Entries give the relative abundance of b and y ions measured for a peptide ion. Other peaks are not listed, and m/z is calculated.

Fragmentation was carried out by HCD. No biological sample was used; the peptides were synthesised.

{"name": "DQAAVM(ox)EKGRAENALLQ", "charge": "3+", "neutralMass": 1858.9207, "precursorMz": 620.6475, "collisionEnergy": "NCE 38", "peaks": [[147.076,100,"y1"],[244.093,52,"b2"],[260.160,22,"y2"],[315.130,45,"b3"],[386.167,22,"b4"],[485.235,6,"b5"],[551.769,7,"b10^2"],[587.288,7,"b11^2"],[651.809,2,"b12^2"],[688.354,2,"y12^2"],[708.830,8,"b13^2"],[744.349,7,"b14^2"],[857.433,1,"b16^2"],[1102.531,3,"b10"],[1173.568,2,"b11"]]}

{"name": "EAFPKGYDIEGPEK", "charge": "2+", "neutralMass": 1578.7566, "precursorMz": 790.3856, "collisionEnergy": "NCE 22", "peaks": [[147.113,5,"y1"],[201.087,21,"b2"],[348.155,10,"b3"],[373.208,5,"y3"],[430.230,30,"y4"],[559.272,6,"y5"],[568.285,3,"y10^2"],[573.303,2,"b5"],[616.812,100,"y11^2"],[672.356,21,"y6"],[690.346,44,"y12^2"],[717.333,3,"b13^2"],[725.864,16,"y13^2"],[787.383,4,"y7"],[793.388,3,"b7"],[908.415,13,"b8"],[950.447,6,"y8"],[1007.468,26,"y9"],[1021.499,3,"b9"],[1135.563,5,"y10"],[1150.542,10,"b10"],[1207.563,3,"b11"],[1232.616,30,"y11"],[1379.684,2,"y12"],[1433.658,5,"b13"]]}

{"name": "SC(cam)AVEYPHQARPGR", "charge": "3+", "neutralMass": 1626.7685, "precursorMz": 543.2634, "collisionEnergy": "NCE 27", "peaks": [[248.070,23,"b2"],[319.107,18,"b3"],[329.193,2,"y3"],[411.228,1,"y7^2"],[418.175,5,"b4"],[459.754,18,"y8^2"],[541.286,29,"y9^2"],[547.218,2,"b5"],[605.807,56,"y10^2"],[655.342,53,"y11^2"],[684.390,1,"y6"],[690.860,100,"y12^2"],[770.875,1,"y13^2"]]}

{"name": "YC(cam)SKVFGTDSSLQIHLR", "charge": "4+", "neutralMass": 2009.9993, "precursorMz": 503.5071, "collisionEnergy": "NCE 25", "peaks": [[175.119,7,"y1"],[213.135,6,"y3^2"],[269.677,5,"y4^2"],[288.203,11,"y2"],[319.652,1,"b5^2"],[324.101,31,"b2"],[333.706,5,"y5^2"],[390.248,7,"y6^2"],[390.547,4,"y10^3"],[393.186,9,"b6^2"],[411.133,2,"b3"],[425.262,34,"y3"],[433.764,8,"y7^2"],[458.577,5,"y12^3"],[472.221,3,"b8^2"],[477.280,29,"y8^2"],[491.600,1,"y13^3"],[529.734,8,"b9^2"],[534.298,4,"y14^3"],[534.793,34,"y9^2"],[538.346,34,"y4"],[539.228,4,"b4"],[563.309,95,"y15^3"],[573.250,4,"b10^2"],[585.317,16,"y10^2"],[613.828,49,"y11^2"],[616.653,100,"y16^3"],[616.766,8,"b11^2"],[638.297,10,"b5"],[666.405,26,"y5"],[687.362,28,"y12^2"],[736.896,16,"y13^2"],[779.489,4,"y6"],[785.365,4,"b6"],[842.387,4,"b7"],[866.521,4,"y7"],[943.434,1,"b8"],[953.553,3,"y8"]]}

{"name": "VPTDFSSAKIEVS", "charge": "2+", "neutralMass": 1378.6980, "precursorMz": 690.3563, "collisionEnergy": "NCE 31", "peaks": [[106.050,16,"y1"],[197.128,39,"b2"],[205.118,34,"y2"],[298.176,9,"b3"],[334.161,7,"y3"],[413.203,22,"b4"],[447.245,2,"y4"],[467.237,6,"b9^2"],[523.779,11,"b10^2"],[560.271,14,"b5"],[575.340,14,"y5"],[588.301,61,"b11^2"],[637.835,19,"b12^2"],[640.822,100,"y12^2"],[646.377,11,"y6"],[647.304,4,"b6"],[733.409,17,"y7"],[734.336,2,"b7"],[805.373,22,"b8"],[820.441,30,"y8"],[933.468,18,"b9"],[967.509,18,"y9"],[1046.552,11,"b10"],[1082.536,17,"y10"],[1175.594,19,"b11"],[1183.584,27,"y11"],[1280.637,7,"y12"]]}

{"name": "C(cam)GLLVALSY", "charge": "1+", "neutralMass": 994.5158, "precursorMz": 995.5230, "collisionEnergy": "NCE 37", "peaks": [[182.081,2,"y1"],[218.059,30,"b2"],[269.113,4,"y2"],[331.143,100,"b3"],[444.228,13,"b4"],[543.296,2,"b5"],[614.333,1,"b6"]]}

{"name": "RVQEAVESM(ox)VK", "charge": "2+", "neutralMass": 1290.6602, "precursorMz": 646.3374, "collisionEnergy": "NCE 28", "peaks": [[147.113,56,"y1"],[246.181,42,"y2"],[256.177,3,"b2"],[342.195,5,"b6^2"],[384.235,7,"b3"],[393.217,8,"y3"],[406.717,14,"b7^2"],[450.233,17,"b8^2"],[480.249,44,"y4"],[513.278,18,"b4"],[523.750,4,"b9^2"],[584.315,18,"b5"],[609.291,14,"y5"],[683.383,52,"b6"],[779.397,9,"y7"],[812.426,100,"b7"],[899.458,29,"b8"],[1046.494,74,"b9"],[1135.566,4,"y10"],[1145.562,50,"b10"]]}

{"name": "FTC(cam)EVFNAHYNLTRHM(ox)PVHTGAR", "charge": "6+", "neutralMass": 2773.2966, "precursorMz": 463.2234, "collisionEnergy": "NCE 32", "peaks": [[175.119,28,"y1"],[249.123,29,"b2"],[271.146,20,"y5^2"],[303.178,21,"y3"],[369.206,9,"y7^2"],[404.225,100,"y4"],[409.154,26,"b3"],[464.582,8,"y12^3"],[502.597,10,"y13^3"],[511.253,12,"y9^2"],[538.197,59,"b4"],[541.284,98,"y5"],[556.951,28,"y14^3"],[602.637,37,"y15^3"],[626.316,17,"y16^3"],[639.828,10,"y11^2"],[640.353,10,"y6"],[713.354,11,"y18^3"],[737.405,37,"y7"],[746.376,18,"y19^3"],[753.391,26,"y13^2"],[834.923,35,"y14^2"]]}

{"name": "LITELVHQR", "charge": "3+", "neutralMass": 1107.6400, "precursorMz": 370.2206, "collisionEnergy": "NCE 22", "peaks": [[175.119,5,"y1"],[220.622,1,"y3^2"],[227.175,8,"b2"],[303.178,4,"y2"],[326.698,9,"y5^2"],[391.219,6,"y6^2"],[440.236,14,"y3"],[441.743,100,"y7^2"],[457.266,1,"b4"],[498.285,22,"y8^2"],[539.305,11,"y4"],[652.389,14,"y5"],[781.432,4,"y6"],[882.479,1,"y7"]]}

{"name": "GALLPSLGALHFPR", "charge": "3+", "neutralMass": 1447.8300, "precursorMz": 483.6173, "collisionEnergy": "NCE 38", "peaks": [[129.066,11,"b2"],[175.119,11,"y1"],[242.150,100,"b3"],[272.172,36,"y2"],[278.653,12,"y4^2"],[335.195,6,"y5^2"],[355.234,3,"b4"],[370.714,3,"y6^2"],[399.224,24,"y7^2"],[419.240,34,"y3"],[455.767,23,"y8^2"],[499.283,26,"y9^2"],[547.809,38,"y10^2"],[556.299,53,"y4"],[604.351,2,"y11^2"],[669.383,31,"y5"],[740.420,16,"y6"],[797.442,92,"y7"],[910.526,44,"y8"],[997.558,67,"y9"],[1094.611,7,"y10"]]}